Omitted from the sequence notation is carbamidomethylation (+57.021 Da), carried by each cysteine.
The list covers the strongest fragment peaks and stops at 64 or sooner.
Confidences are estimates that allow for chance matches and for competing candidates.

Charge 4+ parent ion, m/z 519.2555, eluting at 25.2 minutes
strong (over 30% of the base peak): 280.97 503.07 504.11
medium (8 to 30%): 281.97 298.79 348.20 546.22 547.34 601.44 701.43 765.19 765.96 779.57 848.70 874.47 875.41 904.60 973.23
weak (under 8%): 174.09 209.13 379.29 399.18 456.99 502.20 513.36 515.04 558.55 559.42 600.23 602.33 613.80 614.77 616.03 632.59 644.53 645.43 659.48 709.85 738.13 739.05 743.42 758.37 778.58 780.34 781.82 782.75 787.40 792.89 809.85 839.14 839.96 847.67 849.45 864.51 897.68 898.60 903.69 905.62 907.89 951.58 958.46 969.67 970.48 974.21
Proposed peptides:
1. RSSTPQISNIESTGSGGMHK, confident
Modifications: none
Chemical formula: C83H140N28O32S
Calculated mass: 2072.9909 Da
Precursor mass error: +1.0 ppm
Backbone bonds with an ion: 8 of 19
Measured neutral mass: 2072.993 Da
Stretches of unproven order: R1-S3, T4-P5, Q6-S8, N9-S12, T13-G14, S15-G17
Fragment matches: z3 399.18 | z6 600.23 | z8 758.37 | z12++ 601.44 | c3 348.20 | c5 546.22 | c8 874.47 | c18++ 904.60 | c19++ 973.23 | z14++ or b13++ 701.43

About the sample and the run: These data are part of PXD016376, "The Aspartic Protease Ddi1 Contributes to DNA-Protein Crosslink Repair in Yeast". Source organism: Saccharomyces cerevisiae. Recorded for this sample: material: chromatin fraction. Peptides were produced with trypsin as the protease. Instrument = Orbitrap Fusion; fragmentation = EThcD. Fragment masses are of low resolution, good to about 0.5 m/z.